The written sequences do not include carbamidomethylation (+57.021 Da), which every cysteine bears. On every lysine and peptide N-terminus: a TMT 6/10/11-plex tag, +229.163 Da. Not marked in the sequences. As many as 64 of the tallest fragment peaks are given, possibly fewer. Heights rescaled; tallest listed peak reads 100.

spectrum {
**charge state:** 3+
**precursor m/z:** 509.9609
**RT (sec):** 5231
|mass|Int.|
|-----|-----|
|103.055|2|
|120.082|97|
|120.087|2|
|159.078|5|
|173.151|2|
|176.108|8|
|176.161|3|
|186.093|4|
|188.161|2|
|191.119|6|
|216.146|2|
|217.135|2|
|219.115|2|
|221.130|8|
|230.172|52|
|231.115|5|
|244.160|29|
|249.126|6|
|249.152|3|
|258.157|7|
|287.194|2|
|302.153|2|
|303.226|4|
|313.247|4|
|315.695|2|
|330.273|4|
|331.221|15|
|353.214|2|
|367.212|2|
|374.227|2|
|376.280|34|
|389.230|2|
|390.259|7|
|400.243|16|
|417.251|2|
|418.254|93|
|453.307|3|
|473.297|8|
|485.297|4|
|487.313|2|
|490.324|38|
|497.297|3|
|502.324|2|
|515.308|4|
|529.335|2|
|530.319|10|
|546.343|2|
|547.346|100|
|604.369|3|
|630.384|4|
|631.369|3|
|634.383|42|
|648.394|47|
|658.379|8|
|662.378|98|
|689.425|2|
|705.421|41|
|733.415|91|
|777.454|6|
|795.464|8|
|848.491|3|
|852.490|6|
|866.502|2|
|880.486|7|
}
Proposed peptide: TSPFAFTGNK
Confidence: confident, 99%
Next best: none close
Calculated mass: 1526.8499 Da
Bonds covered: 9 of 9
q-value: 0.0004
Marked peaks: 376.280 -> y_1 | 490.324 -> y_2 | 547.346 -> y_3 | 648.394 -> y_4 | 795.464 -> y_5 | 866.502 -> y_6 | 331.221 -> b_1 | 418.254 -> b_2 | 515.308 -> b_3 | 662.378 -> b_4 | 733.415 -> b_5 | 880.486 -> b_6 | 473.297 -> y_2-NH3 | 529.335 -> y_3-H2O | 530.319 -> y_3-NH3 | 630.384 -> y_4-H2O | 631.369 -> y_4-NH3 | 315.695 -> y_4-H2O²⁺ | 777.454 -> y_5-H2O | 389.230 -> y_5-H2O²⁺ | 848.491 -> y_6-H2O | 400.243 -> b_2-H2O | 497.297 -> b_3-H2O | 303.226 -> a_1 | 390.259 -> a_2 | 487.313 -> a_3 | 634.383 -> a_4 | 705.421 -> a_5 | 852.490 -> a_6 | 159.078 -> internal TG | 191.119 -> internal FA-CO | 219.115 -> internal FA | 221.130 -> internal FT-CO | 231.115 -> internal FT-H2O | 249.126 -> internal FT | 120.082 -> imm F | 230.172 -> intact tag

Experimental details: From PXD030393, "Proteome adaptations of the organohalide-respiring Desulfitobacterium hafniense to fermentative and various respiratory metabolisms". This sample is of Desulfitobacterium hafniense DCB-2 origin. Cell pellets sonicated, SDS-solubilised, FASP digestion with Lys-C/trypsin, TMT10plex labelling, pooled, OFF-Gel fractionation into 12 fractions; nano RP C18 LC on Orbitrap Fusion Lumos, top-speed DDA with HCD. The sample: strain: DCB-2; material: cells; extract: OFF-Gel peptide fraction; fraction: 12. Enzyme: trypsin. The instrument was Orbitrap Fusion Lumos, and the fragmentation method was HCD.